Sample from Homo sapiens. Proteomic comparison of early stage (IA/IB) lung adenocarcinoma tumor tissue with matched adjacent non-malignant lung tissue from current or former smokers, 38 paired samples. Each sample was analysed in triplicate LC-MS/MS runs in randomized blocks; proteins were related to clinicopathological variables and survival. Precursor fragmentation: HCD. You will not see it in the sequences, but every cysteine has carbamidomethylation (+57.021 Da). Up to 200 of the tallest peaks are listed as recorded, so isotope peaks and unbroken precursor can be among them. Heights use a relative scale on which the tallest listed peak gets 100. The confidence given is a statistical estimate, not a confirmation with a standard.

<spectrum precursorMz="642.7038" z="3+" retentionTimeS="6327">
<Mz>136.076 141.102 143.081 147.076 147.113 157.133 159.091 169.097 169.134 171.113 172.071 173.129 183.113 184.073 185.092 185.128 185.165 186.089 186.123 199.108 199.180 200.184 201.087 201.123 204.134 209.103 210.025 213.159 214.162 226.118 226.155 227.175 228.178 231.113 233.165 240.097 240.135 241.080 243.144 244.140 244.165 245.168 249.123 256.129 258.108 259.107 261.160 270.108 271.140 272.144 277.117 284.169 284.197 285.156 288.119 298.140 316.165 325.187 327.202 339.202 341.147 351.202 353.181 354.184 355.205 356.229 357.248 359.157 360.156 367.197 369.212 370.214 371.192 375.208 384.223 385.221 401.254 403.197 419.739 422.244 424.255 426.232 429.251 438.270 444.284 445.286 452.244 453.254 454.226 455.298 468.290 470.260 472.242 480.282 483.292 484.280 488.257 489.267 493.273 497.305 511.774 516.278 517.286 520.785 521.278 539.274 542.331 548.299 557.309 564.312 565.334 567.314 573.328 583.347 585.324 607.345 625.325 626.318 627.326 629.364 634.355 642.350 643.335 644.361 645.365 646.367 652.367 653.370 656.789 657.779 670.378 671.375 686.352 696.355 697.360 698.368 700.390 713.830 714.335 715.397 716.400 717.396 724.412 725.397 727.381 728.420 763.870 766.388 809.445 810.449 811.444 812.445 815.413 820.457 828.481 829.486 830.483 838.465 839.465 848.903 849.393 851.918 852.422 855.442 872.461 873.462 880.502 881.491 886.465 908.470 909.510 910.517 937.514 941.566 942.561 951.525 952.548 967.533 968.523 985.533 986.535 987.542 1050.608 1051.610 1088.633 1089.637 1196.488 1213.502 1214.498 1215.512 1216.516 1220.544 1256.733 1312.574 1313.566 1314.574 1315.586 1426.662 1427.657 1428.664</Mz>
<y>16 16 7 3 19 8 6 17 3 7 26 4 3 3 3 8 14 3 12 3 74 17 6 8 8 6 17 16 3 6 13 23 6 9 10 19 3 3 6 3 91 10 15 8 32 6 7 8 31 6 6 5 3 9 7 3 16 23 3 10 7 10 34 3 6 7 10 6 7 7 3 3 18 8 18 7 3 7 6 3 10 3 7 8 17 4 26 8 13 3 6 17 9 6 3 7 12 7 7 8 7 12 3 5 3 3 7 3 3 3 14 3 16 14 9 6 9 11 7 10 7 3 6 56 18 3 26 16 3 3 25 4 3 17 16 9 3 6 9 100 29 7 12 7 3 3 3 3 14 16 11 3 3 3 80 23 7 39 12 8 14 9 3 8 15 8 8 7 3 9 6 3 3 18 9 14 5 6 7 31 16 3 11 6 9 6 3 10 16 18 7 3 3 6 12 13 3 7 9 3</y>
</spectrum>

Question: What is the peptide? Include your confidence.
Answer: EQIVLSPAFILAAESLPK
ID confidence: confident
Other candidates: none found

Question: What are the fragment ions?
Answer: 141.10 int(PA-CO) | 143.08 int(AA) | 147.11 y1+ | 157.13 int(LA-CO) | 169.10 int(PA) | 173.13 int(LS-CO) | 183.11 int(LS-H2O) | 185.09 int(SP) | 185.13 int(LA) | 185.17 int(IV-CO) | 199.18 int(IL-CO) | 200.18 int(IL-CO) M+1 | 201.09 int(AE) | 201.12 int(LS) | 213.16 int(IV) | 214.16 int(IV) M+1 | 226.16 y2-H2O+ | 227.18 int(IL) | 228.18 int(IL) M+1 | 233.17 int(FI-CO) | 240.10 b2-H2O+ | 241.08 b2-NH3+ | 244.17 y2+ | 245.17 y2+ M+1 | 256.13 int(SPA) | 258.11 b2+ | 261.16 int(FI) | 270.11 int(AES-H2O) | 288.12 int(AES) | 316.17 int(PAF) | 353.18 b3-H2O+ | 354.18 b3-H2O+ M+1 | 357.25 y3+ | 359.16 int(AAES) | 369.21 int(LSPA) | 371.19 b3+ | 403.20 int(SPAF) | 429.25 int(PAFI) | 444.28 y4+ | 445.29 y4+ M+1 | 470.26 b4+ | 542.33 int(PAFIL) | 565.33 b5-H2O+ | 573.33 y5+ | 583.35 b5+ | 644.36 y6+ | 645.37 y6+ M+1 | 646.37 y6+ M+2 | 652.37 b6-H2O+ | 653.37 b6-H2O+ M+1 | 670.38 b6+ | 715.40 y7+ | 716.40 y7+ M+1 | 820.46 b8-H2O+ | 828.48 y8+ | 829.49 y8+ M+1 | 830.48 y8+ M+2 | 838.47 b8+ | 839.47 b8+ M+1 | 941.57 y9+ | 985.53 b9+ | 986.54 b9+ M+1 | 987.54 b9+ M+2 | 1088.63 y10+ | 1089.64 y10+ M+1 | 1256.73 y12+

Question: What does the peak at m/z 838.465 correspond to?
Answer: At m/z 838.465 the ion is b8+, which denotes the first 8 residues (EQIVLSPA), charge 1+.

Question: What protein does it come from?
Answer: Collagen alpha-3(VI) chain (COL6A3, P12111), residues 984 to 1001.